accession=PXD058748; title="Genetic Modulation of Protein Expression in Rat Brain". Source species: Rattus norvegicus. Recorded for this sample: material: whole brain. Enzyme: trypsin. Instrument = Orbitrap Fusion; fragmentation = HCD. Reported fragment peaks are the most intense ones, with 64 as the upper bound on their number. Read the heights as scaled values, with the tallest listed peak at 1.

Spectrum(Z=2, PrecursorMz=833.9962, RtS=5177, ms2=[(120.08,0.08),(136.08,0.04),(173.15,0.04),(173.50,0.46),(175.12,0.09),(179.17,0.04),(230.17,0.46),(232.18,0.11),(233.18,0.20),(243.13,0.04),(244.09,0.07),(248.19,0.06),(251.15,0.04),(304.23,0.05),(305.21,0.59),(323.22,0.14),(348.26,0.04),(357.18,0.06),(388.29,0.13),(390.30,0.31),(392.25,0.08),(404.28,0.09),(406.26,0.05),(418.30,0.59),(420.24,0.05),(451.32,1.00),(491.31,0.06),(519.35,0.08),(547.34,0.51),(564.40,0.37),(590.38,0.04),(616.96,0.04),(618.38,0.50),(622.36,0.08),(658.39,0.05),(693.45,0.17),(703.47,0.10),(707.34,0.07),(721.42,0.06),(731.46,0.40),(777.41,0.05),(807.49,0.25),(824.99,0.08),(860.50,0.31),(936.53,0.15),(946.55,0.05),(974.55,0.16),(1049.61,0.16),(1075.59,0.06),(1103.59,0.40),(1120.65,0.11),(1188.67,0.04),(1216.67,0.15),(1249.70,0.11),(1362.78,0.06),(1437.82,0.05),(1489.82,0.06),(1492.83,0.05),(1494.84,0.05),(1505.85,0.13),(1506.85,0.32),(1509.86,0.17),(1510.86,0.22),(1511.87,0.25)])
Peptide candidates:
1. (tmtpro)-LEALENEIK(tmtpro) [very strong, 99%]
Modified residues: a TMTpro tag on the N-terminus and a TMTpro tag on K9
Chemical formula: C62[13C]14H129N13[15N]4O23
Error: -1.2 ppm
Explained intensity: 63%
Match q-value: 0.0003
Organism: Rattus norvegicus
Fragment matches: int(LE) = 243.13, int(EN) = 244.09, whole tag = 305.21, int(LEN) = 357.18, a1 = 390.30, b1 = 418.30, y1 = 451.32, a2 = 519.35, b2 = 547.34, y2 = 564.40, a3 = 590.38, b3 = 618.38, y3 = 693.45, a4 = 703.47, b4 = 731.46, y4 = 807.49, prec-H2O(2+) = 824.99, b5 = 860.50, y5 = 936.53, a6 = 946.55, b6 = 974.55, y6 = 1049.61, a7 = 1075.59, b7 = 1103.59, y7 = 1120.65, a8 = 1188.67, b8 = 1216.67, y8 = 1249.70